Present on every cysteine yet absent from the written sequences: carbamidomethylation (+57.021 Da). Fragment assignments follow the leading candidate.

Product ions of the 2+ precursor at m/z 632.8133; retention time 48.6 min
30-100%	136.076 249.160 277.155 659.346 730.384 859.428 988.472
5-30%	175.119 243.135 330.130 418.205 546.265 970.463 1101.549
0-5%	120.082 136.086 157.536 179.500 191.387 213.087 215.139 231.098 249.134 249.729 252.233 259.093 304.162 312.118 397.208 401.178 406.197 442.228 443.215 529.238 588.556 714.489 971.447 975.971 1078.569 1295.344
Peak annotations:
- immonium Y, 136.076
- y1, 175.119
- internal-LE-CO, 215.139
- internal-EE-CO, 231.098
- internal-LE, 243.135
- a2, 249.160
- internal-EE, 259.093
- b2, 277.155
- y2, 304.162
- internal-EEA-H2O, 312.118
- internal-EEA, 330.130
- y3-NH3, 401.178
- b3, 406.197
- y3, 418.205
- internal-EALQ, 442.228
- internal-LEEA, 443.215
- y4-NH3, 529.238
- y4, 546.265
- y5, 659.346
- y6, 730.384
- y7, 859.428
- y8-H2O, 970.463
- y8-NH3, 971.447
- y8, 988.472
- y9, 1101.549
What it could be:
1. YLEEALQNER, probability 0.99
Mods: none | Chemical formula: C54H85N15O20 | Calculated monoisotopic mass: 1263.6095 Da | Intensity explained: 94% | Backbone bonds with an ion: 9 of 9 | Source protein: Ethylmalonyl-CoA decarboxylase (ECHDC1, Q9NTX5) | Protein's organism: Homo sapiens | Order not shown by the fragments: none

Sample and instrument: The biological material was derived from Homo sapiens. Fragmentation type: HCD.